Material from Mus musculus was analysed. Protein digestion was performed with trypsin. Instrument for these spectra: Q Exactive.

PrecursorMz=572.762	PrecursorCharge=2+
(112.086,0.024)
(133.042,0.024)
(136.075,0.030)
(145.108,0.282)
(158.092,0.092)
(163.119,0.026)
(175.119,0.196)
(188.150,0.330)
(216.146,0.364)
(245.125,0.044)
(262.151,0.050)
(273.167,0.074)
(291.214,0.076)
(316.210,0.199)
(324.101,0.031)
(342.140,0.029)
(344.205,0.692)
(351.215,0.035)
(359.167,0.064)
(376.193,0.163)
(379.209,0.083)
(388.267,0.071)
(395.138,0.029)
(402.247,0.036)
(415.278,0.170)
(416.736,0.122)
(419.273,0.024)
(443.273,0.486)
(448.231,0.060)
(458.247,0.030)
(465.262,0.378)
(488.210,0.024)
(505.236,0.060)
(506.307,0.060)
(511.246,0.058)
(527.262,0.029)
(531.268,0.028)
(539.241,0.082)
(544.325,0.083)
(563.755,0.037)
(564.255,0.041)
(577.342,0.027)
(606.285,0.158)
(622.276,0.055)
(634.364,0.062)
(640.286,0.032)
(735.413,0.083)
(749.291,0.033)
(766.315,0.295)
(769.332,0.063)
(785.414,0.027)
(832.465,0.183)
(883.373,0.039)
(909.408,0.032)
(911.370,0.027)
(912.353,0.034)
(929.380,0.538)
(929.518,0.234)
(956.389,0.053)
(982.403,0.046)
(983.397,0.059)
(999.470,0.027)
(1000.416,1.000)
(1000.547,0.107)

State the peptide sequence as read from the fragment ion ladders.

For the precursor at m/z 572.762 in charge state 2+, the neutral mass is 1143.509 Da.

The y series goes from the C-terminus, and its starting value is water plus a proton (19.018):
y1 175.119: +156.101 = R
y2 262.151: +87.032 = S
y3 376.193: +114.042 = N
y4 505.236: +129.043 = E
y5 606.285: +101.049 = T
y6 766.315: +160.030 = C(+57.02)
y7 929.380: +163.065 = Y
Between the last y ion and the whole peptide (MH+): 215.14 = A with the terminal +144.10

b fragments, read from the N-terminus, starting with one proton (1.007):
b1 216.146: +215.139 = A with the terminal +144.10
b2 379.209: +163.063 = Y
b3 539.241: +160.032 = C(+57.02)
b4 640.286: +101.045 = T
b5 769.332: +129.046 = E
b6 883.373: +114.041 = N
Delta (MH+ - H2O - last b): 243.13 = a gap (could be R + S, in either order)

(itraq4)-AYC(cam)TENSR matches; calculated mass 1143.510 Da.

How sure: high, 99%
Annotation:
175.12 y1
262.15 y2
376.19 y3
505.24 y4
606.29 y5
766.32 y6
929.38 y7
216.15 b1
379.21 b2
539.24 b3
640.29 b4
769.33 b5
883.37 b6
158.09 y1-NH3
245.13 y2-NH3
359.17 y3-NH3
488.21 y4-NH3
749.29 y6-NH3
911.37 y7-H2O
912.35 y7-NH3
622.28 b4-H2O
188.15 a1
351.22 a2
511.25 a3
563.76 p-H2O 2+
564.26 p-NH3 2+
112.09 immonium R-NH3
133.04 immonium C(cam)
136.08 immonium Y
145.11 cleaved tag